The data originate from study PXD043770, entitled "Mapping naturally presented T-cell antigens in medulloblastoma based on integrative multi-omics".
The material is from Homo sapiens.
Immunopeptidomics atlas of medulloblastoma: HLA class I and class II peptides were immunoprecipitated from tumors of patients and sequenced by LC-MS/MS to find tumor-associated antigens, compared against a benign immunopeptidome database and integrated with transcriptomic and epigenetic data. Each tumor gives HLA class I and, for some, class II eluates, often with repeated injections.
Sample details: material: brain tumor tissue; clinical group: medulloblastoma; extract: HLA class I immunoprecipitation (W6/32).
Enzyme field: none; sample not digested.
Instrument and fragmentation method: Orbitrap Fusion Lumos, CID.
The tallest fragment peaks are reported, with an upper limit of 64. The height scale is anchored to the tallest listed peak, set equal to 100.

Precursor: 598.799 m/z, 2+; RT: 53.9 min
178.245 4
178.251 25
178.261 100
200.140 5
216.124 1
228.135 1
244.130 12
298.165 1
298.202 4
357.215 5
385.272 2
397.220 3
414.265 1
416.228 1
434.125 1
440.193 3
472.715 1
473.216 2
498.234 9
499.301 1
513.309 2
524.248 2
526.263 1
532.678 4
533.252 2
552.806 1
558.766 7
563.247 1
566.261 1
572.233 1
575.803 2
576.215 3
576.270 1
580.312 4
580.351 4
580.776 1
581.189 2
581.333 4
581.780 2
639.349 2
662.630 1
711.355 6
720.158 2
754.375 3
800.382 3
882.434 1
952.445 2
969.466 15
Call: NLSQDLEHQL (prob. 99%)
PTMs: none
Elemental formula: C50H81N15O19
Calculated mass: 1195.5833 Da
Backbone bonds with an ion: 7 of 9
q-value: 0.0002
Protein: ATP-dependent RNA helicase A (DHX9, Q08211)
Residues: 277-286
Species: Homo sapiens
Residues whose order the peaks leave open: N1-L2, H8-Q9
What each peak is:
397.220 → y3
526.263 → y4
639.349 → y5
754.375 → y6
882.434 → y7
969.466 → y8
228.135 → b2
800.382 → b7
533.252 → b9(2+)
952.445 → y8-NH3
524.248 → b9-H2O(2+)
200.140 → a2